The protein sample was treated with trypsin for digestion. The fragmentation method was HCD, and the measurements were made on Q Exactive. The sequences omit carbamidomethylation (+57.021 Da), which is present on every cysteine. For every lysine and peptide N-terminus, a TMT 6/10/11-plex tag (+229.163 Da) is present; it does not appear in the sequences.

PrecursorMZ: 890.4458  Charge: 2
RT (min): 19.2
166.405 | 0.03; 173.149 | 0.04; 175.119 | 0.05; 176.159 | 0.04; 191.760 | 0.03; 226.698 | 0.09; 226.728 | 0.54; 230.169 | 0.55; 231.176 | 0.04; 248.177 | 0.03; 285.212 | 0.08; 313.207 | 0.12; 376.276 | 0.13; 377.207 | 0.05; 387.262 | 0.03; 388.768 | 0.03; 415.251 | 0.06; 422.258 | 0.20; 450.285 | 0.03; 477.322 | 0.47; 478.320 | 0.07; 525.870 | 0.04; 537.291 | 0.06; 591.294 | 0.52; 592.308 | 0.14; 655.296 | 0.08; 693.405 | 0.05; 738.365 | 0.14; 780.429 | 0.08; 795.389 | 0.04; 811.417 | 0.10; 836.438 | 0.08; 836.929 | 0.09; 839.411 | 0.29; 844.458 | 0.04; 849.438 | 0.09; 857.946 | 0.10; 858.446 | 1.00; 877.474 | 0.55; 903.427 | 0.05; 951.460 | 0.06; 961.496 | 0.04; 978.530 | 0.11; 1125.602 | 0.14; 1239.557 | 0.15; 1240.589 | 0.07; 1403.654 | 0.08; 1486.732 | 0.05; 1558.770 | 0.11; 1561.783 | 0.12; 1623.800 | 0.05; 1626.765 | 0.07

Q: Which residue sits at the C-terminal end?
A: Lysine, i.e. K.

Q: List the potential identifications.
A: M(ox)YDFTPSTDTK, 99%

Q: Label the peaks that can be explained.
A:
m/z 230.169: cleaved tag
m/z 231.176: cleaved tag isotope
m/z 376.276: y1
m/z 377.207: b1
m/z 477.322: y2
m/z 478.320: y2 isotope
m/z 591.294: b3-64
m/z 592.308: b3-64 isotope
m/z 655.296: b3
m/z 693.405: y4
m/z 738.365: b4-64
m/z 780.429: y5
m/z 839.411: b5-64
m/z 858.446: precursor-64^2+
m/z 877.474: y6
m/z 903.427: b5
m/z 961.496: y7-17
m/z 978.530: y7
m/z 1125.602: y8
m/z 1239.557: b9-64

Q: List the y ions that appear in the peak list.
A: y1, y2, y4, y5, y6, y7 and y8.

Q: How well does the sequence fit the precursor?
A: With a calculated m/z of 890.4474, the error comes to -1.8 ppm.

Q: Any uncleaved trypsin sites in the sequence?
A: No missed sites.

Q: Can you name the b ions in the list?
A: b1, b3 and b5.